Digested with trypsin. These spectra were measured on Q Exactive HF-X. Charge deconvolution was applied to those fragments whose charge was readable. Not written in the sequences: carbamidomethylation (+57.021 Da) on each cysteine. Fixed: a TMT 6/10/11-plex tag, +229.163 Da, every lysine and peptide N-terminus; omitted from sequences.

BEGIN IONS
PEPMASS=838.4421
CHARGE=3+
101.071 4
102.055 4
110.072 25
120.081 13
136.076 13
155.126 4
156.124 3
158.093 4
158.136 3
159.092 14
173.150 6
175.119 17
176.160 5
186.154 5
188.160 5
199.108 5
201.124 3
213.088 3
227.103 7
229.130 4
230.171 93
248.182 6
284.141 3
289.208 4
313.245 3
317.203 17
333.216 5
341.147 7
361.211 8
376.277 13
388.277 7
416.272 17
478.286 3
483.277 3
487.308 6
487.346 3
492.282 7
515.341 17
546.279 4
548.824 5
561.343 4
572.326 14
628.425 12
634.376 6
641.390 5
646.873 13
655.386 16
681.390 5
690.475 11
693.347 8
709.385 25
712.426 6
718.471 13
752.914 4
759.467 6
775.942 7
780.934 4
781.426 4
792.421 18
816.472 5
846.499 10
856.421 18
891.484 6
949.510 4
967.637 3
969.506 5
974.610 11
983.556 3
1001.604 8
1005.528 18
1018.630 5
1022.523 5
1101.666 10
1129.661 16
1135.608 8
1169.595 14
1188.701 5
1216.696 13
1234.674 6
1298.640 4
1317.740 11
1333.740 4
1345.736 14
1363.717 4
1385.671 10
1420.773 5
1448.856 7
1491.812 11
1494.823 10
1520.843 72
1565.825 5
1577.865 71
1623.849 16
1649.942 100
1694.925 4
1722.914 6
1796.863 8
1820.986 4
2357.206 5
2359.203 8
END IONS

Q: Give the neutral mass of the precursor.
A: It is 2512.304 Da, since (m/z − 1.00728) × 3 gives that value.

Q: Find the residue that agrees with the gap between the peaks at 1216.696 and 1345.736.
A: gap=129.040; residue=glutamate (E); residue mass=129.043

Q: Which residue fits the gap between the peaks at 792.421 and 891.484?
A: Peak-to-peak difference 99.063; matches valine (V), residue mass 99.068.

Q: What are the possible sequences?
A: MKPWQSEYGGVVFGGWAR
Confidence: 99%

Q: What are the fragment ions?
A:
Imm-Q	101.071
Imm-E	102.055
Imm-F	120.081
Imm-Y	136.076
y1-NH3	158.093
Imm-W	159.092
y1	175.119
y2-NH3	229.130
cleaved tag	230.171
a1	333.216
b1	361.211
y5	546.279
a2	690.475
y6	693.347
b2	718.471
y7	792.421
y8	891.484
b4	1001.604
y10	1005.528
a5	1101.666
b5	1129.661
a6	1188.701
b6	1216.696
a7	1317.740
b7	1345.736
b9	1565.825
b12	1820.986

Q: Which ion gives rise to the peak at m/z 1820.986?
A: The peak at m/z 1820.986 is b12: the first 12 residues (MKPWQSEYGGVV), charge 1+.

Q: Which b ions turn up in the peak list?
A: b1, b2, b4, b5, b6, b7, b9 and b12.